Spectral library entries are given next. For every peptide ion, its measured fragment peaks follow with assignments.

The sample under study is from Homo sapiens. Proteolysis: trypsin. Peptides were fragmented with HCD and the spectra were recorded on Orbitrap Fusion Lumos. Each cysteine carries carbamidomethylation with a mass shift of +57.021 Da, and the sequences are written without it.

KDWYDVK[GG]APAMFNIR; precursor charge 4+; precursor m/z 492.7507
pk 157.133 49
pk 159.091 9 = imm(W)
pk 169.097 11 = internal AP
pk 175.119 32 = y1
pk 178.217 81
pk 185.127 12
pk 212.104 10
pk 227.174 9
pk 229.118 12
pk 244.129 10 = b2
pk 271.176 10 = y2-NH3
pk 283.142 12
pk 285.244 10
pk 288.203 27 = y2
pk 314.183 15 = internal K[GG]A
pk 385.220 14 = y3-NH3
pk 402.246 53 = y3
pk 421.621 10
pk 474.281 24
pk 530.338 13
pk 549.315 100 = y4
pk 589.794 19
pk 621.357 14
pk 646.334 19
pk 658.400 12
pk 680.355 28 = y5
pk 708.300 31 = b5
pk 751.381 16
pk 784.415 15
pk 787.440 25
pk 807.373 11 = b6
pk 808.387 11
pk 824.398 10
pk 848.447 30 = y7
pk 919.495 13
pk 934.518 25
pk 1063.538 15
pk 1121.566 10
pk 1178.570 14
pk 1419.466 10
Estimated probability: 0.99

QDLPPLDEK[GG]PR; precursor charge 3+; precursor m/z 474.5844
pk 129.102 18
pk 136.075 8
pk 154.772 7
pk 175.118 11 = y1
pk 178.213 100
pk 178.232 18
pk 187.144 21
pk 215.138 10
pk 232.139 10
pk 272.172 13 = y2
pk 318.714 8
pk 333.080 9
pk 371.586 8
pk 374.218 13
pk 388.161 9
pk 420.217 8
pk 454.230 17 = b4
pk 533.285 13 = y8++
pk 533.790 15 = y8++ M+1
pk 561.793 9
pk 618.749 9
pk 643.362 11 = y4
pk 741.501 10
pk 758.383 24 = y5
Estimated probability: 0.99